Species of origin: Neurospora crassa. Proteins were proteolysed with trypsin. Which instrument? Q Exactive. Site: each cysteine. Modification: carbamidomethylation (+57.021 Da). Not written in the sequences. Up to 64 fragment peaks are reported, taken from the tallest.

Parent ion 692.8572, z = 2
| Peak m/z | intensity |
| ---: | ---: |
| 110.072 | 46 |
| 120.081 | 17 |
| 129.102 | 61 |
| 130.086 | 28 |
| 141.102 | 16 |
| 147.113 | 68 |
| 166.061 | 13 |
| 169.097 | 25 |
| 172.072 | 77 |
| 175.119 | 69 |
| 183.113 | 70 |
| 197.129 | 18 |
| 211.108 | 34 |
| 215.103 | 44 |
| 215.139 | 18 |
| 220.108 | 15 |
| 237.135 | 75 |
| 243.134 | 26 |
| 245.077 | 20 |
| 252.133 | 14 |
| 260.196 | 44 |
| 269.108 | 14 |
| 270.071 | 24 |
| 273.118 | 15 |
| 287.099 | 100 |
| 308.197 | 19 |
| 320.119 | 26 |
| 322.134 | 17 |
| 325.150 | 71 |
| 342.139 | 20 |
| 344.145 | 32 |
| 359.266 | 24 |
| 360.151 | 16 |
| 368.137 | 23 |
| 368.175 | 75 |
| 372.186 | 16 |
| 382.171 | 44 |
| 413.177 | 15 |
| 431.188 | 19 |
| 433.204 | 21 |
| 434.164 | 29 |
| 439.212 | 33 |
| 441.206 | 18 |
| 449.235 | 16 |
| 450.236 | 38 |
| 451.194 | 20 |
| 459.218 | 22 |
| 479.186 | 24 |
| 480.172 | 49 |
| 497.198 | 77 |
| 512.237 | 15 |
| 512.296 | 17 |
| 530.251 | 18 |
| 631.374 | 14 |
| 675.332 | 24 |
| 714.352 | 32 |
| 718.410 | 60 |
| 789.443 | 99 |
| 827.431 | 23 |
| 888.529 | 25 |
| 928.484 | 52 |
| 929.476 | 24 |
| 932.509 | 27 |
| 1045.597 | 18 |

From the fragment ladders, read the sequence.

In neutral form, the 2+ precursor at m/z 692.8572 has a mass of 1383.700 Da.

y-ion ladder, read starting at the C-terminus, from H2O plus a proton (19.018):
y1 147.113: +128.095 = K
y2 260.196: +113.083 = L/I
y3 359.266: +99.070 = V
y? 631.374: +272.108 = an open gap
y? 718.410: +87.036 = S
y? 789.443: +71.033 = A
y? 888.529: +99.086 = V
Taking the last y ion from MH+ leaves 496.18 = an open gap

b series, N-terminal end first, starting from the mass of a proton (1.007):
b? 211.108: +210.101 = an open gap
b? 325.150: +114.042 = N
b? 382.171: +57.021 = G
b? 497.198: +115.027 = D

Together the steps give (210.101 Da)NGDVAS(272.108 Da)VLK, with each open stretch written as its mass. L is written for L/I.

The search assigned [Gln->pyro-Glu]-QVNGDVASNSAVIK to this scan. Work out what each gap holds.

The gap of 210.101 is [Gln->pyro-Glu]-QV, calculated 210.100.
The gap of 272.108 is NSA, calculated 272.112.
The peptide's calculated mass is 1383.699 Da.

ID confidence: confident
Fragment annotation:
147.113	y1
260.196	y2
359.266	y3
631.374	y6
718.410	y7
789.443	y8
888.529	y9
211.108	b2
325.150	b3
382.171	b4
497.198	b5
129.102	y1-H2O
130.086	y1-NH3
479.186	b5-H2O
480.172	b5-NH3
183.113	a2
273.118	internal ASN
287.099	internal NGD
360.151	internal ASNS
372.186	internal VASN